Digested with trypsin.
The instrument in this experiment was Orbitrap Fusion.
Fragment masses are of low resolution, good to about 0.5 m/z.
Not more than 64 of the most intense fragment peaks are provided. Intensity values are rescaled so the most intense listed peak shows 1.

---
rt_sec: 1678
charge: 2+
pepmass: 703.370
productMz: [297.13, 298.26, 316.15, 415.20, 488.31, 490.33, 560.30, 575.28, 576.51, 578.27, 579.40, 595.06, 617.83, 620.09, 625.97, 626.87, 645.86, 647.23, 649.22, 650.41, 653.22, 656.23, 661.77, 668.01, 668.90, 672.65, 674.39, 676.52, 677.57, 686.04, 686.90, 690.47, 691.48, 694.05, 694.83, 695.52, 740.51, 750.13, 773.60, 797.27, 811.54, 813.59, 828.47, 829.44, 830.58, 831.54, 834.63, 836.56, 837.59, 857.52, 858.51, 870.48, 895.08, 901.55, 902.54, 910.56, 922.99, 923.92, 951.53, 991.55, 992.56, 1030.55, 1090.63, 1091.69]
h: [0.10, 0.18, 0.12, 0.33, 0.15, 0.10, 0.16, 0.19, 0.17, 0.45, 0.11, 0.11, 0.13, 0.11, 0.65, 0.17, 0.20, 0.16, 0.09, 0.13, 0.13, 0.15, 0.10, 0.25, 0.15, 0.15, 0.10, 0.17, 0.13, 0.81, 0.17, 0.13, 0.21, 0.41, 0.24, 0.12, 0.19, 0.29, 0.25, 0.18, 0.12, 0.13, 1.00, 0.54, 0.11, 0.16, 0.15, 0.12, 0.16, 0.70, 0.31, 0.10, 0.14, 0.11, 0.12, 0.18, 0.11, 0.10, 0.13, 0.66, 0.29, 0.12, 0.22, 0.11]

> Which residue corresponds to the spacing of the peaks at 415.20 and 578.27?
The spacing of 163.07 matches tyrosine (Y), whose residue mass is 163.06.

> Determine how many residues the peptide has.
13 residues.

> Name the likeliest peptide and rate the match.
DTVVYPGVITEGR
Match confidence: 0.99
Alternatives: n/a

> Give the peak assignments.
575.28 [y5], 674.39 [y6], 828.47 [y8], 991.55 [y9], 1090.63 [y10], 645.86 [y12^2], 316.15 [b3], 415.20 [b4], 578.27 [b5], 831.54 [b8], 560.30 [b5-H2O], 694.05 [prec-H2O^2], 579.40 [b5 iso1], 829.44 [y8 iso1], 992.56 [y9 iso1], 1091.69 [y10 iso1]